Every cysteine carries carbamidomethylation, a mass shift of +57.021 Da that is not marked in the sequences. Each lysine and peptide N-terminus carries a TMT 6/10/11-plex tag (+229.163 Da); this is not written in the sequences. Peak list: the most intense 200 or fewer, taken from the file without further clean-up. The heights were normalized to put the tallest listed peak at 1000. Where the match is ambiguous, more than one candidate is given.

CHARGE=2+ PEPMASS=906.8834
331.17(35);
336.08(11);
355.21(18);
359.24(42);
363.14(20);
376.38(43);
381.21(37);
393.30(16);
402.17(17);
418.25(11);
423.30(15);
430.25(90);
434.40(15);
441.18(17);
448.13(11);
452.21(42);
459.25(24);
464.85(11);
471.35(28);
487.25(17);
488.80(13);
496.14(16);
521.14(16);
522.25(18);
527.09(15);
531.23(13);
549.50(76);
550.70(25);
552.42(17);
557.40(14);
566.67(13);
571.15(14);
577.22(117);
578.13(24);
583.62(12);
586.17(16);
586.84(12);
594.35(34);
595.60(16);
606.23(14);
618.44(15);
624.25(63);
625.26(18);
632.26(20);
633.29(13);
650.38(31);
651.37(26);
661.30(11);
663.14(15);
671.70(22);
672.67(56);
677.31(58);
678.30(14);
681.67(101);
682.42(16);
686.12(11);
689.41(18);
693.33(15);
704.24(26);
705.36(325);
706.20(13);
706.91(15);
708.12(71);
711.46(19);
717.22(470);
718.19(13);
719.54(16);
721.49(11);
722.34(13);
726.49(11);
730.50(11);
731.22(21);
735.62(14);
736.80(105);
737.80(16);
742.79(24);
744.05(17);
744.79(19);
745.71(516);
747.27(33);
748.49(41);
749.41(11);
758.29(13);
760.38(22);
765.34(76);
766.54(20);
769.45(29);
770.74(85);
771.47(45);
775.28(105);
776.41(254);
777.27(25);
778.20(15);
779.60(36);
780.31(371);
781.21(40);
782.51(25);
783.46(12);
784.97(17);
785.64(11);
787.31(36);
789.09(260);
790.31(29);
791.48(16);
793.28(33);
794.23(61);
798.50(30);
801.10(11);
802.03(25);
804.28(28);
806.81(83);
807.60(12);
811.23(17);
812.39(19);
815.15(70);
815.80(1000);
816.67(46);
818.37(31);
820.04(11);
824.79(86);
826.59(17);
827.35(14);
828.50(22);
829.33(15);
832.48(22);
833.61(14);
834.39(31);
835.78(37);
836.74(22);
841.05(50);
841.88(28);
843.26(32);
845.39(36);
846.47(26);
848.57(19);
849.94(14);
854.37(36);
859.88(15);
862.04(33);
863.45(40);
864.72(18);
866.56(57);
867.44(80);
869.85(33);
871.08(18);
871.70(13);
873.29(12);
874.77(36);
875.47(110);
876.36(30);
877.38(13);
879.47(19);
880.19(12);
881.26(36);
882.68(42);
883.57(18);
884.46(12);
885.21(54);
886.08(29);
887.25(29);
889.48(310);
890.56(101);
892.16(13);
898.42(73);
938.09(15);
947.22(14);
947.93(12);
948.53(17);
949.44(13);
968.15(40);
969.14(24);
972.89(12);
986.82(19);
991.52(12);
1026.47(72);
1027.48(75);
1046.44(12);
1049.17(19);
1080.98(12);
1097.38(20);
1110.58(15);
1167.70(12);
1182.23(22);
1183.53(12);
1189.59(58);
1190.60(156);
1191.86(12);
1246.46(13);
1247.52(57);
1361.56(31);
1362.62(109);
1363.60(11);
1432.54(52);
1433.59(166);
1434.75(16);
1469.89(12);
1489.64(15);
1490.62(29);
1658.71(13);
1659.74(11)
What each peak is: {"381.21": "y(4)", "452.21": "y(5)", "624.25": "y(7)", "787.31": "y(8)", "650.38": "b(3)", "765.34": "b(4)", "866.56": "b(5)", "1026.47": "b(6)", "1189.59": "b(7)", "1361.56": "b(9)", "1432.54": "b(10)", "747.27": "b(4)-H2O", "748.49": "b(4)-NH3", "625.26": "y(7) M+1", "749.41": "b(4)-NH3 M+1", "766.54": "b(4) M+1"}
Rank 1: YQEDTCYGDAGSAF
Confidence in the match: good, 85%
Alternative assignments: anything else (speculative, 15%)
Precursor error: +0.6 ppm
Matched intensity: 7%
Bond coverage: 7 of 13
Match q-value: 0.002
Observed mass: 1811.752 Da
Specificity: one end was not made by the enzyme

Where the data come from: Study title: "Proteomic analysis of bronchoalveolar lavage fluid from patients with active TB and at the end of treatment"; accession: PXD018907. The origin of the sample is Homo sapiens. The sample: material: bronchoalveolar lavage fluid supernatant; mixed groups: active TB pretreatment and end of treatment in one TMT set; extract: albumin and IgG depleted, C18 StageTip fractionated peptides; fraction: fraction 2. Cleaved with trypsin. Tandem mass spectra were obtained on Orbitrap Fusion Lumos by means of CID fragmentation. Fragment m/z values are accurate only to about 0.5.